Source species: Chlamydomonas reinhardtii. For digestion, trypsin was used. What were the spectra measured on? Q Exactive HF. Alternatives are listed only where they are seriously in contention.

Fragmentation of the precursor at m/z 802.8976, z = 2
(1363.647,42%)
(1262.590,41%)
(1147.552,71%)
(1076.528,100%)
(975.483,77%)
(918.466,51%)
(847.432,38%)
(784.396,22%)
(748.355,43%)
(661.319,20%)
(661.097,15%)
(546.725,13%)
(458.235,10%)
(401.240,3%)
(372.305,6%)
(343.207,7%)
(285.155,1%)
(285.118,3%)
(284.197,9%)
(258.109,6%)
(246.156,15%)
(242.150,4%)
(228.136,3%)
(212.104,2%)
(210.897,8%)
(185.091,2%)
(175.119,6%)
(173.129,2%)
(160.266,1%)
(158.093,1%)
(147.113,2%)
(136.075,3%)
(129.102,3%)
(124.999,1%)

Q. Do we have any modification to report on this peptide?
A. Negative.

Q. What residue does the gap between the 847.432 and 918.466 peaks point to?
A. Subtraction gives 71.034, which matches the residue mass of alanine (A) (71.037).

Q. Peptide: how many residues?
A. 18 residues in total.

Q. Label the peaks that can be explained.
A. 175.119 -> y1, 246.156 -> y2, 661.319 -> y7, 748.355 -> y8, 847.432 -> y9, 918.466 -> y10, 975.483 -> y11, 1076.528 -> y12, 1147.552 -> y13, 1262.590 -> y14, 1363.647 -> y15, 242.150 -> b3, 158.093 -> y1-NH3, 228.136 -> int(GAV), 258.109 -> int(AAD)

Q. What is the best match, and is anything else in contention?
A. AAVTDATGAVSSAAADAR [0.99]

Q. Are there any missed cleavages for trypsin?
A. No missed sites.

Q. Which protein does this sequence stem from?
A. Uncharacterized protein (CHLRE_06g263250v5, A0A2K3DMT2), residues 2818 to 2835.

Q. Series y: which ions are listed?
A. y1, y2, y7, y8, y9, y10, y11, y12, y13, y14 and y15.